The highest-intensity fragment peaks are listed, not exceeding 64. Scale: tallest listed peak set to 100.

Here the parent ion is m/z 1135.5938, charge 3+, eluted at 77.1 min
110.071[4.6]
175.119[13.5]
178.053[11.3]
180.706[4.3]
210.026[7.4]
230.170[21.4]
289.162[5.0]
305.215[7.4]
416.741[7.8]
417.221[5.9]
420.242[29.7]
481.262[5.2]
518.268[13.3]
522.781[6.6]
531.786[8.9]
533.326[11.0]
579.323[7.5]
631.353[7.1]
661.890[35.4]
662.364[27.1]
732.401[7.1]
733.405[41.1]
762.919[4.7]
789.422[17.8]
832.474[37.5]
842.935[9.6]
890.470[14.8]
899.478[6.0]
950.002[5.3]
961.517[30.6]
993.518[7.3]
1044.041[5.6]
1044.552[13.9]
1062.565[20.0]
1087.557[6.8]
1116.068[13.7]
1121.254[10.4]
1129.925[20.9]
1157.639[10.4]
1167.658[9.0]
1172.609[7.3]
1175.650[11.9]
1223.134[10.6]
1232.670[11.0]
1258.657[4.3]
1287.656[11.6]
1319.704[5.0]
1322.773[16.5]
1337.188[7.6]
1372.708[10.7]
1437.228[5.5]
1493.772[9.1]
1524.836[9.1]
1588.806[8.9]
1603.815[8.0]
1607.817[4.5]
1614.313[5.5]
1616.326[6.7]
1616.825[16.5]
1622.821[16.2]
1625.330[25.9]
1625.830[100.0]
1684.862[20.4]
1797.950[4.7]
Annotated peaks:
175.119: y1+
289.162: y2+
417.221: y3+
518.268: y4+
631.353: y5+
732.401: y6+
789.422: y7+
890.470: y8+
1322.773: y9+
661.890: y9++
1524.836: y11+
762.919: y11++
1684.862: y12+
842.935: y12++
1797.950: y13+
899.478: y13++
950.002: y14++
993.518: y15++
1044.041: y16++
1087.557: y17++
1116.068: y18++
1172.609: y19++
1223.134: y20++
1287.656: y21++
1372.708: y23++
1437.228: y24++
1493.772: y25++
1337.188: b20++
1044.552: b7-NH3+
1157.639: b8-NH3+
1129.925: prec-NH3+++
305.215: tag ion
Assignment: (+304.21)-NLEAVETLGSTSTIC(+57.02)SDK(+304.21)TGTLTQNR
P(correct): 90%
Other possibilities: none found
PTMs: a TMTpro tag on the N-terminus, carbamidomethylation on C15 and a TMTpro tag on K18
Error: -4.5 ppm
Explained intensity: 40%
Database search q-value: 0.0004
Neutral mass: 3403.760 Da
Order not fixed by the main ion series: A4-V5, S16-D17

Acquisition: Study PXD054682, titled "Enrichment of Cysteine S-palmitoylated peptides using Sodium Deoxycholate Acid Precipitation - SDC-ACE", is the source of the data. Species listed for the study: Acyrthosiphon pisum and Mus musculus. The sample: material: tissue membrane protein fraction (pooled TMT mix of six tissues); tmt channels: kidney, heart, brain, liver, brown adipose tissue, white adipose tissue (2 replicates each), tissue mixture; extract: SDC-ACE enriched de-palmitoylated peptides; method: TMTpro labelling, high pH RP fractionation, Orbitrap Exploris 480, HCD; fraction: high pH fraction 04. Proteins were cut into peptides with trypsin. Method used for fragmentation: HCD.